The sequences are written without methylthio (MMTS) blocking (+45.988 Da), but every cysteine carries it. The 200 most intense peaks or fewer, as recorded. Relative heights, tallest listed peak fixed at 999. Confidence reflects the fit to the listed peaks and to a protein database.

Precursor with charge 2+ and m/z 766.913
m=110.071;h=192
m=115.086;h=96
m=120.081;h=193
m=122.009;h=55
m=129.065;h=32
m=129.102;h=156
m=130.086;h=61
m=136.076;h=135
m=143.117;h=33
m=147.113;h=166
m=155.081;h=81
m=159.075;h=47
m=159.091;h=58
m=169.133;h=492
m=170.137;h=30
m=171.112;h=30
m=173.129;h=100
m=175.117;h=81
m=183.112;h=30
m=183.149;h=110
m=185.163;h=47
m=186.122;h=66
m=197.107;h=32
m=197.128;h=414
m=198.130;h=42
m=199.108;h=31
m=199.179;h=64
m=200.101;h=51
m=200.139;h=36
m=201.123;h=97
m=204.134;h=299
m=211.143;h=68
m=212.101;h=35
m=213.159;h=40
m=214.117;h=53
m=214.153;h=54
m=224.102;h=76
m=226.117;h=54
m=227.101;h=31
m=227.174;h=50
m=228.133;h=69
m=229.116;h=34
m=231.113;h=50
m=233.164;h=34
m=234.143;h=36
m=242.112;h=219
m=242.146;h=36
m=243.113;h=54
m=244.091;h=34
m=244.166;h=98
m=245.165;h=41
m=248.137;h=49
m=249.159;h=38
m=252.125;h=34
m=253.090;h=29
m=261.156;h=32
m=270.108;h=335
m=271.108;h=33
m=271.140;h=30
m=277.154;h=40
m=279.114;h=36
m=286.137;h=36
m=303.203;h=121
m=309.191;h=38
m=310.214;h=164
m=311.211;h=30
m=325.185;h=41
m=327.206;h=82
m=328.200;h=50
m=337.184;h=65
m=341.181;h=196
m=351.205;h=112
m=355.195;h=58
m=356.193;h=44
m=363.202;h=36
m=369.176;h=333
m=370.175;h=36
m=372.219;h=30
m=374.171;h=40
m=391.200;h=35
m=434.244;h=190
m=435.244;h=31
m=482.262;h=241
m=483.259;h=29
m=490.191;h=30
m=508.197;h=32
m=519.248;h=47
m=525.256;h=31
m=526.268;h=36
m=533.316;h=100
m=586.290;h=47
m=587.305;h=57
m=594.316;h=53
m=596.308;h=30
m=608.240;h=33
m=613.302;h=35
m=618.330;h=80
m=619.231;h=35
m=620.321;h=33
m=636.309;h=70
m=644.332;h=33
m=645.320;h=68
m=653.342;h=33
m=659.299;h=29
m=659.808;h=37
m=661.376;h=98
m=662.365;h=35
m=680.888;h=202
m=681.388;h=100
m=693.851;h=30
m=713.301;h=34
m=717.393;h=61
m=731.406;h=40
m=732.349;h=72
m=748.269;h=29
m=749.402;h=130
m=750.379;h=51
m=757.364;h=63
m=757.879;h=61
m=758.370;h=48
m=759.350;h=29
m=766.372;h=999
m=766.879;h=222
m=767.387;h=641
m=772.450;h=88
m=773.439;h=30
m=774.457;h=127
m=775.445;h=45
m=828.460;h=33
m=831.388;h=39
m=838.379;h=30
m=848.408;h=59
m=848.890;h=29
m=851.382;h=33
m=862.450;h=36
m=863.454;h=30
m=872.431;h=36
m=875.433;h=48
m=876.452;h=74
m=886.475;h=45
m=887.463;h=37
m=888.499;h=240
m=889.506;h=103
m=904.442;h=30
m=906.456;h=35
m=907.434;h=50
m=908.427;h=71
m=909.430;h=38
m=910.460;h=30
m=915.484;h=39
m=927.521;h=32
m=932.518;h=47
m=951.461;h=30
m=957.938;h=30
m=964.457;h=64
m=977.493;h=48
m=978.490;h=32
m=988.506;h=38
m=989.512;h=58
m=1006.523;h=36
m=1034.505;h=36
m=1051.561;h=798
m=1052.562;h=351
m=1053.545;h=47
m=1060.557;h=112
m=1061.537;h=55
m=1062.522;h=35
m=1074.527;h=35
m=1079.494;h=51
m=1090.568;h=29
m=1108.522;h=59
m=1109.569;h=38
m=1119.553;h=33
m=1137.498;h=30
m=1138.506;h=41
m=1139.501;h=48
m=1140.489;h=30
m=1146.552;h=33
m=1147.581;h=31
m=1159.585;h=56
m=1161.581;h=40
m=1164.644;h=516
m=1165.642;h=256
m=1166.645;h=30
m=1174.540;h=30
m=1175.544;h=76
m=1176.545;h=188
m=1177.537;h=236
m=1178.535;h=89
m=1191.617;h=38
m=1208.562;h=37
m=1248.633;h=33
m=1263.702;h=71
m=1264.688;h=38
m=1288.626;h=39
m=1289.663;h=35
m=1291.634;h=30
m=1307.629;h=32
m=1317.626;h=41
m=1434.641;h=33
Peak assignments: y1 (147.113); y2 (204.134); y3 (303.203); y4 (434.244); y5 (533.316); y6 (661.376); y7 (774.457); y8 (888.499); y9 (1051.561); y10 (1164.644); y11 (1263.702); y12 2+ (680.888); b3 (270.108); b4 (369.176); b5 (482.262); b6 (645.320); y1-H2O (129.102); y1-NH3 (130.086); y2-H2O (186.122); a3 (242.112); a4 (341.181); internal PVI (310.214); internal NLQ (356.193); internal IYN (391.200); immonium Y (136.076); a3 13C (243.113); y4 13C (435.244); y12 2+ 13C (681.388); y8 13C (889.506); y9 13C (1052.562); y10 13C (1165.642); y10 13C2 (1166.645)
Leading candidate: GDPVIYNLQVMVGK
Probability correct: 0.99
Bond coverage: 12 of 13 | Protein: Fibronectin type III domain containing 3a (Fndc3a, A0A8I6AXU9) | Residues: 1095-1108 | Residues whose order the peaks leave open: G1-D2

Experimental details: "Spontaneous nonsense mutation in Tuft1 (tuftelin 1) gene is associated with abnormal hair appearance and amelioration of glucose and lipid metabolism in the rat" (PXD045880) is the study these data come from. Origin (species): Rattus norvegicus. Conditions of this sample: strain: BXH6 recombinant inbred; material: liver; genotype: Tuft1 nonsense mutant. The protease here was trypsin. Note that the data were acquired on Orbitrap Exploris 480 with HCD fragmentation.